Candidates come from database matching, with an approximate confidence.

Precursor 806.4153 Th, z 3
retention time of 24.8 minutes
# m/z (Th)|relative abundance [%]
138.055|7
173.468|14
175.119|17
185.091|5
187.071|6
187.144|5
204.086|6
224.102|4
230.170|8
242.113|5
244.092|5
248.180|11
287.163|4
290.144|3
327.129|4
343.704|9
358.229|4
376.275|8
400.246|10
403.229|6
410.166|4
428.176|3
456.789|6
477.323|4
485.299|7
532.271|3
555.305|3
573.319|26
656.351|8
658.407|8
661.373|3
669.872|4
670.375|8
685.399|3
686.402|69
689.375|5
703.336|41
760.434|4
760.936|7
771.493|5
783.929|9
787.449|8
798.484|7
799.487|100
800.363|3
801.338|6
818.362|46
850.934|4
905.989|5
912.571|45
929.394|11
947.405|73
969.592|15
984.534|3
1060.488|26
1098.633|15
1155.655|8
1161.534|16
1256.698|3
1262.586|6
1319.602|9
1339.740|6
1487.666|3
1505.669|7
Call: [+229.1629]-QTNLLIGEGTTIEN[+0.9840]GNELDR 99%
Mods: a TMT 6/10/11-plex tag on the N-terminus and deamidation on N14
Formula: C98[13C]4H170N27[15N]O39
Matched intensity: 75%
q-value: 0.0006
Protein's organism: Chaetomium thermophilum
Precursor neutral mass: 2416.224 Da
Residues the ladder does not order: T2-N3, G15-N16
Annotated peaks:
175.119 → y_1
187.071 → int(GE)
230.170 → whole tag
244.092 → int(NE)
290.144 → y_2
358.229 → b_1
403.229 → y_3
532.271 → y_4
555.305 → b_3-H2O
573.319 → b_3
658.407 → a_4
686.402 → b_4
703.336 → y_6
771.493 → a_5
799.487 → b_5
801.338 → y_7-NH3
818.362 → y_7
912.571 → b_6
929.394 → y_8-H2O
947.405 → y_8
969.592 → b_7
1060.488 → y_9
1098.633 → b_8
1155.655 → b_9
1161.534 → y_10
1256.698 → b_10
1262.586 → y_11
1319.602 → y_12
1339.740 → b_11-H2O
1487.666 → y_14-H2O
1505.669 → y_14

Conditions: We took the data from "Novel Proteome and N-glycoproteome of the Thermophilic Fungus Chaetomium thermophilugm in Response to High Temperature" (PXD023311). Sample from Thermochaetoides thermophila. Sample conditions: strain: CGMCC 3.17990; material: mycelium; medium: CCM medium; time: 3 days growth; temperature: 30, 50 and 55 °C mixed in one TMT set; fraction: 1. Digestion of the proteins employed trypsin. Peptides were fragmented with HCD and the spectra were recorded on Q Exactive Plus.